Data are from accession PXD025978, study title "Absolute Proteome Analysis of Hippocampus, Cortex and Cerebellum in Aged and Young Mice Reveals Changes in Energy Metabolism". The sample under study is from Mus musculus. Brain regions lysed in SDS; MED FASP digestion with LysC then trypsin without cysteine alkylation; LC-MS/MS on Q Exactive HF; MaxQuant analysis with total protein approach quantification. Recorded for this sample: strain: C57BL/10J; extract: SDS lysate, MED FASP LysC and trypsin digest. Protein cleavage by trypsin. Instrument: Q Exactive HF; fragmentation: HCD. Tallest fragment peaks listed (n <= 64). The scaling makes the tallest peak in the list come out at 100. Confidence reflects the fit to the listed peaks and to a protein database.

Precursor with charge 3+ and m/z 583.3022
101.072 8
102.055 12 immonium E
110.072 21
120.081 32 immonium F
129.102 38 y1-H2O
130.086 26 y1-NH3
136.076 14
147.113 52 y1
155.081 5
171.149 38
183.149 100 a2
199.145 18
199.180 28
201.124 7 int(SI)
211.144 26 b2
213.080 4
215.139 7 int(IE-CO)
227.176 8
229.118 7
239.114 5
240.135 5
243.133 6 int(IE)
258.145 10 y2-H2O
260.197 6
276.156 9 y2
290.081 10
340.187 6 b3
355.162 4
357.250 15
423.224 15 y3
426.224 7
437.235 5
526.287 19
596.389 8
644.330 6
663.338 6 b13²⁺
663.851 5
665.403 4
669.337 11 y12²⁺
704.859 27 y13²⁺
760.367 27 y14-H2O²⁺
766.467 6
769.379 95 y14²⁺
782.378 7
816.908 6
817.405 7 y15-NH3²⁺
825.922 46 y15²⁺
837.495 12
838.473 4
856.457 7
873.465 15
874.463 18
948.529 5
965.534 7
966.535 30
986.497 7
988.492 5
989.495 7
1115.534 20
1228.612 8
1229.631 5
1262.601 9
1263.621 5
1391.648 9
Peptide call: PIEASIRGELSGDFEK (prob. 90%)
Modified residues: none
Formula: C76H122N20O27
Calculated mass: 1746.8788 Da
Error: +3.4 ppm
Explained intensity: 56%
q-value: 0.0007
Residues the ladder does not order: S5-D13